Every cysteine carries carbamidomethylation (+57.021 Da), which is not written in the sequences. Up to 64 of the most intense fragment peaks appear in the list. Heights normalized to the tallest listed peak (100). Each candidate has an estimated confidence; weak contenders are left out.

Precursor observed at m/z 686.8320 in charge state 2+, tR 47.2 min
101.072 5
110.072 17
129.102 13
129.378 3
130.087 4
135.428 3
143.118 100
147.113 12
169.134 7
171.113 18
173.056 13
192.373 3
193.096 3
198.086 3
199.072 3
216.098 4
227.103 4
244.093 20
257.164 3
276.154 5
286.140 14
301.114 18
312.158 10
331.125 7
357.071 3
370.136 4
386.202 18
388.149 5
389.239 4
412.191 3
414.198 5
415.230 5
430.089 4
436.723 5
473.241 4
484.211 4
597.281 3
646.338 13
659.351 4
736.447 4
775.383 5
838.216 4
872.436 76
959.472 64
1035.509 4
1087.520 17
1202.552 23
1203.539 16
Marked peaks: imm(Q) = 101.072 | y1-H2O = 129.102 | y1-NH3 = 130.087 | a2 = 143.118 | y1 = 147.113 | b2 = 171.113 | internal-DG = 173.056 | internal-GAS-H2O = 198.086 | internal-GAS = 216.098 | internal-PE = 227.103 | internal-DGA = 244.093 | y2 = 276.154 | b3 = 286.140 | internal-DGAS = 331.125 | a5 = 386.202 | y3 = 389.239 | b5 = 414.198 | y7^2+ = 436.723 | y5 = 646.338 | y6 = 775.383 | y7 = 872.436 | y8 = 959.472 | y10 = 1087.520 | y11 = 1202.552
Assignment: GIDGASPEEQLEK (very strong, 99%)
Modifications: none
Formula: C57H93N15O24
Monoisotopic mass: 1371.6518 Da
Mass error: -1.7 ppm
Backbone bonds with an ion: 9 of 12
Source protein: Polyphosphate kinase (ppk, O25654)
Location: 66-78
Neutral mass: 1371.649 Da
Residues the ladder does not order: G1-I2, G4-A5, E9-Q10

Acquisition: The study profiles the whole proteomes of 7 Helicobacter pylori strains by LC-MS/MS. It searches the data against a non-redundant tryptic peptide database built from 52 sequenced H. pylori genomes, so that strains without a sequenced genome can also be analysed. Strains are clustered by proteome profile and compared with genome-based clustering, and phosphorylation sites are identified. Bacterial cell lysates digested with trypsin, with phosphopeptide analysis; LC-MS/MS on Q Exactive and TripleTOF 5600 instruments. Sample conditions: organism: Helicobacter pylori. Protease for the digest: trypsin.